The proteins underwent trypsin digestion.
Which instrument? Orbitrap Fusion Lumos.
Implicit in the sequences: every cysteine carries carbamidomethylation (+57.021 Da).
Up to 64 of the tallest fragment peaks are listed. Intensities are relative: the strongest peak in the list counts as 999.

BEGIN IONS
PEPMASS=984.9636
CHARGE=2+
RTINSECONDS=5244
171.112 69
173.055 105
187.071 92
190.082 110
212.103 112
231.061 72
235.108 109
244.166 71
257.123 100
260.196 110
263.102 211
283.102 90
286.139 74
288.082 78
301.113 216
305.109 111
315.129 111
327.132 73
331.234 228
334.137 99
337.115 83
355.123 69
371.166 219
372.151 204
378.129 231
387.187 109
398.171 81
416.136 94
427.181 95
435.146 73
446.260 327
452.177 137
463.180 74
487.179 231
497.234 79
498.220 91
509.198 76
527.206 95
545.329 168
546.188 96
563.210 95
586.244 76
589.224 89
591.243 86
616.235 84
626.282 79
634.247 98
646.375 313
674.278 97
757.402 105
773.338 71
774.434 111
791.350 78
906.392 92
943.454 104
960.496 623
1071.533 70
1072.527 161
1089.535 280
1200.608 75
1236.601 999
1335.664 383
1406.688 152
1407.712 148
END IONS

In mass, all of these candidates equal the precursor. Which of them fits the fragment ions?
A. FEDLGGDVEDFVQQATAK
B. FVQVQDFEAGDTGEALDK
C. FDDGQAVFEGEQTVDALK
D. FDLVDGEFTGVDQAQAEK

The answer is C.

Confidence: 99%
What each peak is:
int(AV) 171.112
int(DG) 173.055
int(EG) 187.071
int(DD) 231.061
a2 235.108
int(GQA) 257.123
y2 260.196
b2 263.102
int(VDA) 286.139
int(DDG) 288.082
int(DGQ) 301.113
int(GEQ) 315.129
y3 331.234
int(FEG) 334.137
int(DGQA) 372.151
b3 378.129
int(TVDA) 387.187
b4 435.146
y4 446.260
int(FEGE) 463.180
y5 545.329
b5-NH3 546.188
b5 563.210
b6-H2O 616.235
b6 634.247
y6 646.375
y7-NH3 757.402
y7 774.434
y9 960.496
y10-H2O 1071.533
y10-NH3 1072.527
y10 1089.535
y11 1236.601
y12 1335.664